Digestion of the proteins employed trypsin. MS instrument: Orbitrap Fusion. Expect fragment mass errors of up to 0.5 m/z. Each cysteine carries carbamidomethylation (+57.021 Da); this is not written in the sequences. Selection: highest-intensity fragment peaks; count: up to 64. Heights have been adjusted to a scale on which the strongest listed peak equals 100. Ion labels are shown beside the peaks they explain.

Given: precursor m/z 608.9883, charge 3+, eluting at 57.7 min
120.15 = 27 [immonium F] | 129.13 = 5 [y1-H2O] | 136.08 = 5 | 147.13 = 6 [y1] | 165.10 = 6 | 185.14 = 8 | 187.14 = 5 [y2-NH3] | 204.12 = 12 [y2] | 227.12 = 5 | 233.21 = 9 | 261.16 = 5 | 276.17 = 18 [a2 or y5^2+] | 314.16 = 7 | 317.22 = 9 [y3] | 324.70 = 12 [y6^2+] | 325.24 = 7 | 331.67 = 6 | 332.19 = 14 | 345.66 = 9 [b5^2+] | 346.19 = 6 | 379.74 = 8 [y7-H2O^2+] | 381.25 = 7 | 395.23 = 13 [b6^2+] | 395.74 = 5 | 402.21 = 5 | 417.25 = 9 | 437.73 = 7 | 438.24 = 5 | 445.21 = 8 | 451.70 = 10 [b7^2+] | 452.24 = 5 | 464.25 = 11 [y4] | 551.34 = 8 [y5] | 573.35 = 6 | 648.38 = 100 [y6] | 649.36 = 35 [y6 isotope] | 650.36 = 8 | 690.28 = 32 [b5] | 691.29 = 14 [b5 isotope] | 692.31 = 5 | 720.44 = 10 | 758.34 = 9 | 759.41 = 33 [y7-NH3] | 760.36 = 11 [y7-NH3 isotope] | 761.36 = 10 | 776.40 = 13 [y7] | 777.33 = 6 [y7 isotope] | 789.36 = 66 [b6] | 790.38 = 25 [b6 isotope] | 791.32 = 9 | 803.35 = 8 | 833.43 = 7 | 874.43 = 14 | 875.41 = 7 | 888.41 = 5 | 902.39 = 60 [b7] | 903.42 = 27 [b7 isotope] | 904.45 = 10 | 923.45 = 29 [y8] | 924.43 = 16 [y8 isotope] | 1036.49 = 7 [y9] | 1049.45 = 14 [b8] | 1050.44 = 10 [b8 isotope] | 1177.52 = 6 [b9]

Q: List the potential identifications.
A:
1. FRCPEVLFQPSFIGK, probability 0.99

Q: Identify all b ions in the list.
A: b5, b6, b7, b8 and b9.